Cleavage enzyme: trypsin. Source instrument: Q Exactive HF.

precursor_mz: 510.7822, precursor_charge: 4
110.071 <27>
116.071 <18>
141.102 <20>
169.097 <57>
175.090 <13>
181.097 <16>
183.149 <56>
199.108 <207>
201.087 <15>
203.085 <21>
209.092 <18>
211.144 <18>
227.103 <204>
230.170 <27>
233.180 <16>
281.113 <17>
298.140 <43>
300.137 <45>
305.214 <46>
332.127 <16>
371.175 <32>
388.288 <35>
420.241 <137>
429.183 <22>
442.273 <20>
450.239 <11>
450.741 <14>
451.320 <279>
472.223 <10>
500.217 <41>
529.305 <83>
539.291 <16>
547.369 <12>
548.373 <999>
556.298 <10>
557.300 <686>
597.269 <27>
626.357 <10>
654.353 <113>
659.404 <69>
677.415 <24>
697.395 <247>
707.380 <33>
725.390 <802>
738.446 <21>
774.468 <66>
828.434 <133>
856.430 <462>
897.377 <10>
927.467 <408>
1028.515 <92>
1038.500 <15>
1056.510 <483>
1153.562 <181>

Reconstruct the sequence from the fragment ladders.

The precursor, m/z 510.7822 with charge state 4+, has neutral mass 2039.100 Da.

The y series is read from the C-terminus and starts from water plus a proton (19.018):
y1 451.320: +432.302 = K(+304.21)
y2 548.373: +97.053 = P
y3 677.415: +129.042 = E
y4 774.468: +97.053 = P
MH+ exceeds the last y ion by 1265.64, corresponding to an open gap

Take a proton (1.007) as the start and read the b series from the N-terminus:
b1 420.241: +419.234 = D with the terminal +304.21
b2 557.300: +137.059 = H
b3 654.353: +97.053 = P
b4 725.390: +71.037 = A
b5 856.430: +131.040 = M
b6 927.467: +71.037 = A
b7 1056.510: +129.043 = E
b8 1153.562: +97.052 = P

Given the precursor mass, the b ion at 1153.562 and the y ion at 774.468 break bonds that are 113.08 apart: L/I

The peptide [+304.2071]-DHPAMAEPLPEPK[+304.2071] is the match, with a theoretical mass of 2039.101 Da. Note that the steps do not separate L from I.

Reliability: 0.99
Fragment annotation: 110.071 -> imm(H); 141.102 -> int PA-CO; 169.097 -> int PA; 175.090 -> int AM-CO; 183.149 -> int PL-CO; 199.108 -> int EP-CO; 201.087 -> int AE; 203.085 -> int AM; 209.092 -> int EP-H2O; 211.144 -> int PL; 227.103 -> int EP; 298.140 -> int AEP; 300.137 -> int PAM; 305.214 -> tag ion; 332.127 -> int MAE; 371.175 -> int PAMA; 420.241 -> b1; 429.183 -> int MAEP; 451.320 -> y1; 500.217 -> int PAMAE; 529.305 -> a2; 539.291 -> b2-H2O; 548.373 -> y2; 557.300 -> b2; 597.269 -> int PAMAEP; 626.357 -> a3; 654.353 -> b3; 659.404 -> y3-H2O; 677.415 -> y3; 697.395 -> a4; 707.380 -> b4-H2O; 725.390 -> b4; 774.468 -> y4; 828.434 -> a5; 856.430 -> b5; 927.467 -> b6; 1028.515 -> a7; 1038.500 -> b7-H2O; 1056.510 -> b7; 1153.562 -> b8